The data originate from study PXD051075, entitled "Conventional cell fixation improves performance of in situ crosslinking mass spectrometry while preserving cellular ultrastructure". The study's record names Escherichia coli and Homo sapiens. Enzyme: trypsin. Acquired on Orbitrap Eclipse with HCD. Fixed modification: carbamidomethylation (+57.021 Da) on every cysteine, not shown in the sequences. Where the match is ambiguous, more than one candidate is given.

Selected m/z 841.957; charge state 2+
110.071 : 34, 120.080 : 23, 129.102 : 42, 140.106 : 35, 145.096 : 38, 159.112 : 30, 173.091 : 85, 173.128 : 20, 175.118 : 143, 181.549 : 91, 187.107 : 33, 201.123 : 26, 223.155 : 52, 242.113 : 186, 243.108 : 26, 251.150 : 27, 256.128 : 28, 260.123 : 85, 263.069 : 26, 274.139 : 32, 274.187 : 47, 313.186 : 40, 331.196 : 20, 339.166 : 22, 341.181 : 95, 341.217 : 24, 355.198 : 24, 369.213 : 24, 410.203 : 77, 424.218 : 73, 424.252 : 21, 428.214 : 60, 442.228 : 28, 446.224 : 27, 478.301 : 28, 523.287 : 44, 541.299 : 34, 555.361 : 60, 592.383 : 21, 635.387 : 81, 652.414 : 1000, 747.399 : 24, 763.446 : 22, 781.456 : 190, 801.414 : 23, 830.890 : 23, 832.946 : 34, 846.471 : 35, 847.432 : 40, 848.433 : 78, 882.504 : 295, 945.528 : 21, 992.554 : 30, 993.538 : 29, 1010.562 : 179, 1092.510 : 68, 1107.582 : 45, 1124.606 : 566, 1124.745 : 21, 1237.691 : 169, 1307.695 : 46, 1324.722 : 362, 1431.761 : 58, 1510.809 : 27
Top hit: TASVSINQTEPPK(prop)VR
Confidence: 90%
Backbone bonds with an ion: 12 of 14
Precursor neutral mass: 1681.899 Da
Fragment ions: {"y5": 652.41, "y9": 1124.61, "y11": 1324.72, "y7": 882.50, "y6": 781.46, "b3-H2O": 242.11, "y8": 1010.56, "y10": 1237.69, "y1": 175.12, "b4-H2O": 341.18, "b2": 173.09, "b3": 260.12, "y5-NH3": 635.39, "b5-H2O": 428.21, "y4": 555.36, "y2": 274.19, "y11-NH3": 1307.70, "y9-NH3": 1107.58, "a2": 145.10, "prec-H2O^2": 832.95, "b6-H2O": 541.30, "int. SV": 187.11, "int. SVS": 274.14, "y8-H2O": 992.55, "int. SV-CO": 159.11, "y8-NH3": 993.54, "int. SVS-H2O": 256.13, "int. PPK(prop)V": 478.30, "y13": 1510.81, "b5": 446.22, "int. SI": 201.12, "int. NQ": 243.11, "y13-NH3^2": 747.40, "b8": 801.41, "y6-H2O": 763.45, "int. SI-CO": 173.13}